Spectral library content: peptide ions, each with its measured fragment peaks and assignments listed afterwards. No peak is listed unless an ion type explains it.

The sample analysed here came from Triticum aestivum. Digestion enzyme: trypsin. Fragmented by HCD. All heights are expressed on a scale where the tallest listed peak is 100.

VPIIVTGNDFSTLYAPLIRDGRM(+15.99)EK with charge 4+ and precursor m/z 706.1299
- (120.081,100) immonium F
- (129.103,7) y1-18
- (136.076,16) immonium Y
- (147.113,5) y1
- (169.134,7) a2
- (173.129,5) int. VT-28
- (183.150,9) int. PI-28
- (185.165,3) int. IV-28
- (187.145,10) int. TL-28
- (197.129,11) b2
- (199.181,4) int. II-28
- (201.125,3) int. VT
- (207.115,3) int. FS-28
- (211.145,10) int. PI
- (213.161,3) int. IV
- (215.139,3) int. TL
- (227.176,3) int. II
- (235.108,5) int. FS
- (310.213,10) b3
- (324.229,12) int. PII
- (388.147,11) int. TGND
- (395.303,6) a4
- (423.298,21) b4
- (522.368,16) b5
- (572.316,9) y5-64
- (583.840,7) y10-64^2
- (615.837,13) y10^2
- (619.359,9) y11-64^2
- (623.415,5) b6
- (636.316,9) y5
- (651.356,20) y11^2
- (700.888,34) y12-64^2
- (723.878,6) y12-18^2
- (724.384,7) y12-18^2 M+1
- (732.887,50) y12^2
- (751.340,4) y6
- (757.434,14) y13-64^2
- (789.431,21) y13^2
- (794.486,5) b8
- (807.954,13) y14-64^2
- (839.953,18) y14^2
- (851.472,20) y15-64^2
- (883.472,20) y15^2
- (909.506,35) b9
- (1056.574,5) b10
- (1125.603,6) b11-18
- (1226.636,4) b12-18
Conf.: almost certain, 98%

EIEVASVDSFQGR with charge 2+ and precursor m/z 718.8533
- (112.087,5) immonium R-17
- (120.081,27) immonium F
- (141.066,4) int. AS-18
- (143.118,5) int. VA-28
- (158.093,4) y1-17
- (159.076,6) int. AS
- (171.113,6) int. VA
- (175.119,32) y1
- (201.123,16) int. EV-28
- (207.113,6) int. SF-28
- (215.140,100) a2
- (225.124,28) b2-18
- (229.117,11) int. EV
- (232.141,9) y2
- (235.110,5) int. SF
- (243.135,36) b2
- (354.167,29) b3-18
- (355.166,7) y6^2
- (360.202,4) y3
- (372.178,30) b3
- (453.235,8) b4-18
- (471.245,6) b4
- (507.271,6) y4
- (594.302,47) y5
- (709.327,45) y6
- (808.396,22) y7
- (877.416,4) y8-18
- (878.409,4) y8-17
- (895.428,75) y8
- (948.456,5) y9-18
- (949.457,6) y9-18 M+1
- (966.466,92) y9
- (1065.533,29) y10
- (1176.569,4) y11-18
- (1194.578,28) y11
Conf.: almost certain, 99%

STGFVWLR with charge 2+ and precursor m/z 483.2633
- (112.087,2) immonium R-17
- (120.081,43) immonium F
- (158.093,4) y1-17
- (159.093,8) immonium W
- (161.093,46) a2
- (171.077,16) b2-18
- (175.120,30) y1
- (189.087,26) b2
- (228.099,20) b3-18
- (246.110,5) b3
- (271.179,9) y2-17
- (288.204,10) y2
- (304.167,8) int. GFV
- (306.146,3) int. TGF
- (433.228,2) int. FVW
- (457.257,8) y3-17
- (474.283,39) y3
- (490.248,3) int. GFVW
- (573.351,49) y4
- (720.422,21) y5
- (777.442,100) y6
- (878.490,3) y7
Conf.: almost certain, 99%

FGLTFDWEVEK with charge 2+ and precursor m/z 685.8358
- (120.081,100) immonium F
- (129.103,24) y1-18
- (130.087,12) y1-17
- (147.113,19) y1
- (159.092,11) immonium W
- (177.103,9) a2
- (205.098,32) b2
- (254.151,6) int. GLT-18
- (258.144,11) y2-18
- (272.162,7) int. GLT
- (276.157,9) y2
- (318.182,7) b3
- (364.152,5) int. TFD
- (375.226,11) y3
- (401.222,4) b4-18
- (431.160,10) int. DWE
- (449.184,5) int. FDW
- (504.269,8) y4
- (578.223,7) int. FDWE
- (690.347,16) y5
- (805.372,18) y6
- (952.442,21) y7
- (1053.487,26) y8
- (1166.572,4) y9
- (1223.598,9) y10
Conf.: almost certain, 99%